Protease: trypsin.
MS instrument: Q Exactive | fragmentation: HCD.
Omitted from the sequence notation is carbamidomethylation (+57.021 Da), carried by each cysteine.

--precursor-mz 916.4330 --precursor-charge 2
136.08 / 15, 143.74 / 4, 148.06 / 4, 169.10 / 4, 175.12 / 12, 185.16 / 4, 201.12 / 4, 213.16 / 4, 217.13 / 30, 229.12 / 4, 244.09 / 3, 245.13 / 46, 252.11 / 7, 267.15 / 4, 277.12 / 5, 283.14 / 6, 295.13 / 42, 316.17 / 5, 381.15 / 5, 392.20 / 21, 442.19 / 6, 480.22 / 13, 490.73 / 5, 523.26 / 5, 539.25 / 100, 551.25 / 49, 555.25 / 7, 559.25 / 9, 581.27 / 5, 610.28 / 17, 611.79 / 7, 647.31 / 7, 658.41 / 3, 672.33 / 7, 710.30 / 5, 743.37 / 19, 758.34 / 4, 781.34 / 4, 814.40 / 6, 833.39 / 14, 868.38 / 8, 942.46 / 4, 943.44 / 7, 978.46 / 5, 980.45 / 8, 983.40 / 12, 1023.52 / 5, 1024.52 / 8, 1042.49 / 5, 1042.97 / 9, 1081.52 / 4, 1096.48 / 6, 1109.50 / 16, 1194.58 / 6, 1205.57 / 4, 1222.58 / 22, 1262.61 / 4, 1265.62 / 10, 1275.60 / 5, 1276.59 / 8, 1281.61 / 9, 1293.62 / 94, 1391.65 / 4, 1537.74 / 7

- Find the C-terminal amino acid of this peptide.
  E (glutamate).

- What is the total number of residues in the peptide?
  Length: 16 residues.

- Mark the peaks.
  148.06 is y1, 169.10 is internal AP, 201.12 is internal EV-CO, 217.13 is internal PF-CO, 229.12 is internal EV, 244.09 is internal NE, 245.13 is internal PF, 252.11 is b2, 277.12 is y2-H2O, 283.14 is internal PGQ, 295.13 is y2, 316.17 is internal APF, 381.15 is b3, 392.20 is internal PFF, 442.19 is y3, 480.22 is b4, 490.73 is b9(2+), 523.26 is a5, 539.25 is y4, 551.25 is b5, 555.25 is b10(2+), 559.25 is internal PGQFE, 610.28 is y5, 611.79 is b11(2+), 647.31 is b12(2+), 672.33 is internal PGQFEI, 833.39 is b8, 980.45 is b9, 1109.50 is b10, 1194.58 is a11, 1222.58 is b11, 1265.62 is a12, 1275.60 is b12-H2O, 1276.59 is b12-NH3, 1281.61 is y11, 1293.62 is b12, 1537.74 is b14

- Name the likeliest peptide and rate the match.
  {"HNEVAPGQFEIAPFFE": "near certain"}

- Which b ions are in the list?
  b2, b3, b4, b5, b8, b9, b10, b11, b12 and b14.